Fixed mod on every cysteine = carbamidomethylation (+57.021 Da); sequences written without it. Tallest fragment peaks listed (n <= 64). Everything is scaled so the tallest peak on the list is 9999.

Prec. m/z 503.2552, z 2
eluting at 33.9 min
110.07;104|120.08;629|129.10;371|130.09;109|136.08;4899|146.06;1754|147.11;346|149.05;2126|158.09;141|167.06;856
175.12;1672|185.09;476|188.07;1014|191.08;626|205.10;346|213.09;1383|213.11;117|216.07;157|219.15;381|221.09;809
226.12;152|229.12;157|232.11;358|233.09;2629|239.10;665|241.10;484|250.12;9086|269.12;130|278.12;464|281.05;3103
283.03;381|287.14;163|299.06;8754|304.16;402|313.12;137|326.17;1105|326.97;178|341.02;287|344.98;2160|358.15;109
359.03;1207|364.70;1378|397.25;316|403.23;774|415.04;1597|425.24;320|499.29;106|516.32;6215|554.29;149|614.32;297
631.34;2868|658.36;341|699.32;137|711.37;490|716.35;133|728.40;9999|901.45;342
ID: NYPDLVER
Chance of being right: 99%
Mods: none | Calculated mass: 1004.4927 Da | Share of listed intensity explained: 56% | Bond coverage: 6 of 7 | Protein match: Opioid growth factor receptor (OGFR, Q9NZT2) | Protein positions: 78-85 | Precursor neutral mass: 1004.496 Da
Assigned peaks:
110.07;104 <?>|120.08;629 <?>|129.10;371 <?>|130.09;109 <?>|136.08;4899 <immonium Y>|146.06;1754 <?>|147.11;346 <?>|149.05;2126 <?>|158.09;141 <y1-NH3>|167.06;856 <?>
175.12;1672 <y1>|185.09;476 <int. PD-CO>|188.07;1014 <?>|191.08;626 <?>|205.10;346 <?>|213.09;1383 <int. PD>|213.11;117 <?>|216.07;157 <?>|219.15;381 <?>|221.09;809 <?>
226.12;152 <?>|229.12;157 <int. DL>|232.11;358 <?>|233.09;2629 <?>|239.10;665 <?>|241.10;484 <?>|250.12;9086 <a2>|269.12;130 <?>|278.12;464 <b2>|281.05;3103 <?>
283.03;381 <?>|287.14;163 <y2-NH3>|299.06;8754 <?>|304.16;402 <y2>|313.12;137 <?>|326.17;1105 <int. PDL>|326.97;178 <?>|341.02;287 <?>|344.98;2160 <?>|358.15;109 <b3-NH3>
359.03;1207 <?>|364.70;1378 <y6++>|397.25;316 <?>|403.23;774 <y3>|415.04;1597 <?>|425.24;320 <int. PDLV>|499.29;106 <y4-NH3>|516.32;6215 <y4>|554.29;149 <int. PDLVE>|614.32;297 <y5-NH3>
631.34;2868 <y5>|658.36;341 <?>|699.32;137 <?>|711.37;490 <y6-NH3>|716.35;133 <?>|728.40;9999 <y6>|901.45;342 <?>

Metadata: The sample is from Homo sapiens. These are HCD spectra.